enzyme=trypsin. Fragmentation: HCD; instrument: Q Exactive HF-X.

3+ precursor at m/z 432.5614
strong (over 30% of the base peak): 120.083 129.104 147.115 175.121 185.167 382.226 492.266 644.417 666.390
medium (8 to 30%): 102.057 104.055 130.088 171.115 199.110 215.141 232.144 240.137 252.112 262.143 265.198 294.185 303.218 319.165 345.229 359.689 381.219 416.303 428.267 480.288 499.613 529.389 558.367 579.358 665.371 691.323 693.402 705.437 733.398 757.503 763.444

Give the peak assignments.
175.12 → y1
232.14 → y2
345.23 → y3
492.27 → y4
252.11 → b2
691.32 → b7
428.27 → y4-CH4SO
104.06 → imm(M)

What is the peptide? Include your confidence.
NHPGIDGIM(+15.99)IGR
Posterior probability: 0.99

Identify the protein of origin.
tRNA-dihydrouridine synthase (KIJ12_02630, A0A9Q3SXU8, Leuconostoc gasicomitatum), residues 240 to 251 (shared; other genes: 1).

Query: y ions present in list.
y1, y2, y3 and y4.